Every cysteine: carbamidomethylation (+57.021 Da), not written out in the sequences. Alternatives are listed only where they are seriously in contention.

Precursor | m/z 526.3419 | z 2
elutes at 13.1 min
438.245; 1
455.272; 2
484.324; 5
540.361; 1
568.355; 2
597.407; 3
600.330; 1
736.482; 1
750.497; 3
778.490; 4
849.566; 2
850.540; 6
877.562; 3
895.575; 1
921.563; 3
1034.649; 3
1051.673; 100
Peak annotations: 484.324 -> y4, 597.407 -> y5 +I, 455.272 -> b4, 568.355 -> b5 +I, 778.490 -> b7 +PI, 877.562 -> b8 +V, 736.482 -> y6-NH3, 921.563 -> y8-NH3, 438.245 -> b4-NH3, 540.361 -> a5, 750.497 -> a7, 849.566 -> a8, 1051.673 -> parent
Putative peptide: LANRIPIVR (99%)
Theoretical neutral mass: 1050.6662 Da
Precursor mass error: +2.9 ppm
Protein: Sodium-driven chloride bicarbonate exchanger (Slc4a10, Q5DTL9)
Position in protein: 229-237
Species: Mus musculus
Order not shown by the fragments: L1-R4, P6-I7

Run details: The sample derives from Mus musculus. Sample conditions: extract: BONCAT-labelled protein enrichment (DBCO beads). Proteolytic enzyme: trypsin. Source instrument: timsTOF Pro.